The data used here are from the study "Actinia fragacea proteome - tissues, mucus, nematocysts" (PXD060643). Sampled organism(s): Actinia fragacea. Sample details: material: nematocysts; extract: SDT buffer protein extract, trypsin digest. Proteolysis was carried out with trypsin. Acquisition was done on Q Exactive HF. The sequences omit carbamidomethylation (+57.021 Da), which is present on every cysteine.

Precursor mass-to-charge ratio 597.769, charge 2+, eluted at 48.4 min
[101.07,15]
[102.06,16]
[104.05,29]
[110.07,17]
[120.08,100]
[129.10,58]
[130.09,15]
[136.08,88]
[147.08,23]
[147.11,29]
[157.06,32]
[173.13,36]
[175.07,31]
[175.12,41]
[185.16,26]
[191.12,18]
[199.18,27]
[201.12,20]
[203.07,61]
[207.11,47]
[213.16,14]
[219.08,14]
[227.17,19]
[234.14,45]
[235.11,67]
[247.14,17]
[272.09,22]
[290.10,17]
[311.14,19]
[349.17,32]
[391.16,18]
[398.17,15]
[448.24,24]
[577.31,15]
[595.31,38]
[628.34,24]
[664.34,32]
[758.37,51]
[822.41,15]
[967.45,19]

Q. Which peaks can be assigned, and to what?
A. 147.11 y_1; 234.14 y_2; 349.17 y_3; 448.24 y_4; 595.31 y_5; 758.37 y_6; 203.07 b_2; 290.10 b_3; 129.10 y_1-H2O; 130.09 y_1-NH3; 272.09 b_3-H2O; 175.07 a_2; 207.11 internal SF-CO; 235.11 internal SF; 247.14 internal FV; 311.14 internal FY; 398.17 internal SFY; 120.08 Imm-F; 136.08 Imm-Y

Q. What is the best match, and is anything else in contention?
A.
1. SDSFYFVDSK, 0.99

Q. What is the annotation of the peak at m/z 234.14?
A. The peak at m/z 234.14 is assigned to y_2, which represents the last 2 residues (SK), charge 1+.

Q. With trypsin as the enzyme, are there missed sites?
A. Zero missed sites.

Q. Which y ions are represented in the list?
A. y1, y2, y3, y4, y5 and y6.

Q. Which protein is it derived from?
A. Protein unc-119 homolog B-like (LOC116308027, A0A6P8J2M3, Actinia tenebrosa), residues 202 to 211.